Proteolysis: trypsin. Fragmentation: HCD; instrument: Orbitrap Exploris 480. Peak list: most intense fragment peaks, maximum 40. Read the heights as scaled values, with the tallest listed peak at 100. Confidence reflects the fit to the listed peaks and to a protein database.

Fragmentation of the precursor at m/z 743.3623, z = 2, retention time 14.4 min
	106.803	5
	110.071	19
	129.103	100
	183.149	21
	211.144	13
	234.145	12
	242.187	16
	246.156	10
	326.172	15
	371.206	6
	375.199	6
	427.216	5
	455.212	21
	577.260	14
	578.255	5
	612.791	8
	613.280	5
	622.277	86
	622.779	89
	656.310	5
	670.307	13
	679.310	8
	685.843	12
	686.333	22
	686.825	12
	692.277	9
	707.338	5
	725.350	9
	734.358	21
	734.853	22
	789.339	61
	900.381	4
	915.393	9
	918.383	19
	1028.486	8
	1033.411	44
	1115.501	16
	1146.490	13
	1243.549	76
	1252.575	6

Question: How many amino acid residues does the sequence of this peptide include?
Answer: 12 residues long.

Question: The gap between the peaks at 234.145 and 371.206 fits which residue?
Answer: Measured gap 137.061 versus residue mass 137.059: a match to histidine (H).

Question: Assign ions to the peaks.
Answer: 234.15 y2 | 371.21 y3 | 685.84 y11^2 | 915.39 b7 | 1028.49 b8 | 1115.50 b9 | 1252.58 b10 | 670.31 b11^2 | 129.10 y1-H2O | 734.36 precursor-H2O^2 | 734.85 precursor-NH3^2 | 110.07 H immonium

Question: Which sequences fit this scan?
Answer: DRWQEAELSHSK
P(correct): 98%

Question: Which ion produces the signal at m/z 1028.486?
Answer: The ion at m/z 1028.486 is b8, corresponding to the first 8 residues (DRWQEAEL), charge 1+.

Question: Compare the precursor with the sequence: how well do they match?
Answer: Calc. m/z 743.3577, error +6.2 ppm.

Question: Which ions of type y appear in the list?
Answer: y2, y3 and y11.